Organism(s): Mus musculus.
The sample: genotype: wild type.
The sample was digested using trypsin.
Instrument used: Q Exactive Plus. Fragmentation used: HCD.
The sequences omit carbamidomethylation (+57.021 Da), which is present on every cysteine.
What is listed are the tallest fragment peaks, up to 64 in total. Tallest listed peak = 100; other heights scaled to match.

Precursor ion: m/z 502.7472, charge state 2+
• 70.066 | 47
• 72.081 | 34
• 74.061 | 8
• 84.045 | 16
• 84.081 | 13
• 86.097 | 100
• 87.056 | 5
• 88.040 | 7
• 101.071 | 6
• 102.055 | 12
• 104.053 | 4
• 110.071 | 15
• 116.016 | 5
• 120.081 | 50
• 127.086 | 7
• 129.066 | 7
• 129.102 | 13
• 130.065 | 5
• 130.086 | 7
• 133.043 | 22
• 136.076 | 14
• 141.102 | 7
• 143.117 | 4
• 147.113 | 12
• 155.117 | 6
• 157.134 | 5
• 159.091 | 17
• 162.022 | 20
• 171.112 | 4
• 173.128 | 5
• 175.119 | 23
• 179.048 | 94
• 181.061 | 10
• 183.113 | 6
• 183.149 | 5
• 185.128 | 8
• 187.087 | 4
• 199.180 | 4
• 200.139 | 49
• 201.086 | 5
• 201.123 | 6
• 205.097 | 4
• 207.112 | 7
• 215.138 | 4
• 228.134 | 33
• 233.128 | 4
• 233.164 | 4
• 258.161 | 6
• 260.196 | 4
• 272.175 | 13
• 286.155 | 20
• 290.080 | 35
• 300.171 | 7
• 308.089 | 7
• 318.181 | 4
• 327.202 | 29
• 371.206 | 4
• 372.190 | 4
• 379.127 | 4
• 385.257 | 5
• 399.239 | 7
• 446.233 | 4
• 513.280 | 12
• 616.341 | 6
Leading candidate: NIVWIAEC (confidence 98%)
Elemental formula: C45H69N11O13S
Theoretical neutral mass: 1003.4797 Da
Error: +0.1 ppm
Matched intensity: 59%
Cleavages seen: 6 of 7
Precursor neutral mass: 1003.480 Da
Cleavage: one end was not made by the enzyme
Annotation: 72.081 [imm(V)]; 84.045 [imm(E-18)]; 86.097 [imm(L/I)]; 87.056 [a1]; 102.055 [imm(E)]; 133.043 [imm(C(cam))]; 157.134 [int IA-28]; 159.091 [imm(W)]; 179.048 [y1]; 185.128 [int IA]; 200.139 [a2]; 201.086 [int AE]; 228.134 [b2]; 258.161 [int VW-28]; 272.175 [int WI-28]; 286.155 [int VW]; 290.080 [y2-18]; 300.171 [int WI]; 308.089 [y2]; 327.202 [b3]; 371.206 [int WIA]; 379.127 [y3]; 399.239 [int IVW]; 513.280 [b4]